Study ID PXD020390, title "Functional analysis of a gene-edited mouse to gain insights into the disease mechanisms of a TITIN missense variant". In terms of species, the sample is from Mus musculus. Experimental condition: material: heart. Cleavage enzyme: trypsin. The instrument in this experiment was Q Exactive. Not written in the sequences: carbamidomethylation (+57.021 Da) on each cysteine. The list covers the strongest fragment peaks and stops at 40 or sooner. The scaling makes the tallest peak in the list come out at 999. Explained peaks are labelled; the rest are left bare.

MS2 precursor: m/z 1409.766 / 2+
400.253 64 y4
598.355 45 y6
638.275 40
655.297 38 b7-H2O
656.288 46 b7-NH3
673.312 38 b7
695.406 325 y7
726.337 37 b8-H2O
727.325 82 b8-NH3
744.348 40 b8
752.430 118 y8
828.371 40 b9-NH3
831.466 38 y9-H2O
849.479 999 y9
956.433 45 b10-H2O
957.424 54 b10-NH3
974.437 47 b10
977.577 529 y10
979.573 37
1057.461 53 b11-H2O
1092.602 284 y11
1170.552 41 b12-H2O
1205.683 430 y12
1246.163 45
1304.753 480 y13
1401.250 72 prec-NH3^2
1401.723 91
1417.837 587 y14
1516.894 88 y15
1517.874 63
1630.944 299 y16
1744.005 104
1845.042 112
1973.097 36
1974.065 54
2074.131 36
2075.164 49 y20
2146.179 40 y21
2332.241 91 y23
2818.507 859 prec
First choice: LTNSAGEATETLNVIVLDKPGPPTGPVK
Reliability: secure
Elemental formula: C124H208N32O42 | Calculated mass: 2817.5124 Da | Intensity explained: 91% | Cleavages seen: 16 of 27 | Source protein: Titin (Ttn, A2ASS6)